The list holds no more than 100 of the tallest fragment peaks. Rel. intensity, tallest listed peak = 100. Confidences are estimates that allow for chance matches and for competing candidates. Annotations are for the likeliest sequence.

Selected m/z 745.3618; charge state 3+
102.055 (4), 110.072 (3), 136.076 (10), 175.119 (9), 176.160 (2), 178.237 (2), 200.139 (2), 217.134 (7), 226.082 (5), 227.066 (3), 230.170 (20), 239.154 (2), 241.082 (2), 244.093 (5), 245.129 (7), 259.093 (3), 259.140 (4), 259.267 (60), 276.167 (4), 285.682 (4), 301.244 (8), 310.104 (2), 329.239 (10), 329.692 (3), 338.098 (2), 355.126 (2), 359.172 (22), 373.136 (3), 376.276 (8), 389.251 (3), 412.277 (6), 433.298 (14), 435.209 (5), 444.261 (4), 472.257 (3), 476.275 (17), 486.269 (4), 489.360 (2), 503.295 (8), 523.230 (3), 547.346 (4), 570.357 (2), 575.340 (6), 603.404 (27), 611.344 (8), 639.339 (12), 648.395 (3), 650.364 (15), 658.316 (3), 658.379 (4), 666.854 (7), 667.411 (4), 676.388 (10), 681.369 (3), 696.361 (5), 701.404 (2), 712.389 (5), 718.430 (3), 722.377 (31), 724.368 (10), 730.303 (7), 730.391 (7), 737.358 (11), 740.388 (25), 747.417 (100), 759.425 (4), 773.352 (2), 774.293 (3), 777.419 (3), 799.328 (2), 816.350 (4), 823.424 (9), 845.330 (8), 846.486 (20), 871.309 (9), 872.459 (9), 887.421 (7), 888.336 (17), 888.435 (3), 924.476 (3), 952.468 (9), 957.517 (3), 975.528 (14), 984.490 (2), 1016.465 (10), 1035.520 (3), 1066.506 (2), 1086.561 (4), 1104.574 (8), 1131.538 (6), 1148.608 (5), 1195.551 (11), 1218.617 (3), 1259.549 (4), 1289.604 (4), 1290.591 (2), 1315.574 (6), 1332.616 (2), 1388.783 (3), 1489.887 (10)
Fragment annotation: y1 at 175.119 | y2 at 276.167 | y3 at 389.251 | y4 at 503.295 | y5 at 650.364 | y6 at 747.417 | y7 at 846.486 | y8 at 975.528 | y9 at 1104.574 | y10 at 1218.617 | b1 at 329.239 | b2 at 476.275 | b3 at 639.339 | b4 at 740.388 | b5 at 887.421 | b6 at 1016.465 | b8 at 1259.549 | y2-NH3 at 259.140 | y4-NH3 at 486.269 | y6-NH3 at 730.391 | y8-H2O at 957.517 | y9-H2O at 1086.561 | b2-CH4SO at 412.277 | b3-CH4SO at 575.340 | b4-CH4SO at 676.388 | b4-H2O at 722.377 | b5-CH4SO at 823.424 | b6-CH4SO at 952.468 | b7-CH4SO at 1066.506 | b8-CH4SO at 1195.551 | a1 at 301.244 | a3 at 611.344 | a4 at 712.389 | PF-CO internal at 217.134 | EN-H2O internal at 226.082 | EE-H2O internal at 241.082 | EN internal at 244.093 | PF internal at 245.129 | EE internal at 259.093 | ENE-H2O internal at 355.126 | PFN internal at 359.172 | ENE internal at 373.136 | PFNI internal at 472.257 | imm E at 102.055 | imm Y at 136.076 | intact tag at 230.170
Hits:
* [TMT6plex]-VM[Oxidation]YTM[Oxidation]ENEEVPFNITR [0.99]
Elemental formula: C94[13C]4H153N22[15N]O32S2; Precursor error: +1.7 ppm; Matched intensity: 60%; Protein match: GTPase Obg (obg, P20964); Position in protein: 347-362; Order taken from the database: none

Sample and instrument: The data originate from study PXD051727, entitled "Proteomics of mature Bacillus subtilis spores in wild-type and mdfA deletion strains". Organism of origin: Bacillus subtilis PY79. Sample conditions: strain: PY79; material: mature spores; extract: high pH reversed-phase peptide fraction; fraction: 2. The proteins underwent trypsin digestion. Source instrument: Orbitrap Fusion.